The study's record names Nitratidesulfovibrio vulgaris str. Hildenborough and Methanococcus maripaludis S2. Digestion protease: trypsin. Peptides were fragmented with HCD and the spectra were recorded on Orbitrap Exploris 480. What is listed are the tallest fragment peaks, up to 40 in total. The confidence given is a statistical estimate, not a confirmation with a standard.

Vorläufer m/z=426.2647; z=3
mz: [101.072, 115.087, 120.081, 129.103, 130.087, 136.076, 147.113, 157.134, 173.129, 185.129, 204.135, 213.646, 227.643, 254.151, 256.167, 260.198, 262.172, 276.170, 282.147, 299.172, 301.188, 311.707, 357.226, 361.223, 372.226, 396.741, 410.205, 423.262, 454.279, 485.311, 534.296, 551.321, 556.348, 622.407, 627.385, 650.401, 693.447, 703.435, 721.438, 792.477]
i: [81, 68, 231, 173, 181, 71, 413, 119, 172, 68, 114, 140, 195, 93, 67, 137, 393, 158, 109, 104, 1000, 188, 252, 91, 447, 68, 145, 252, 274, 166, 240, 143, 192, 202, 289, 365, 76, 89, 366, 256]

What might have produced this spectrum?
SLRPPVAAIAPGK
How sure: secure, 99%

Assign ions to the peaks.
301.188,y3
372.226,y4
147.113,y1
721.438,b7
650.401,b6
627.385,y7
454.279,b4
792.477,b8
357.226,b3
622.407,a6
227.643,b4^2
556.348,y6
130.087,y1-17
129.103,y1-18
173.129,a2
485.311,y5
276.170,b5^2
157.134,int. AI-28
204.135,y2
361.223,b7^2
693.447,a7
185.129,int. AI
396.741,b8^2
256.167,int. AAI

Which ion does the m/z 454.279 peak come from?
The ion b4 accounts for m/z 454.279: the first 4 residues (SLRP), charge 1+.

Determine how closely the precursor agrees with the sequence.
We calculate m/z 426.2627, so the error is +4.7 ppm.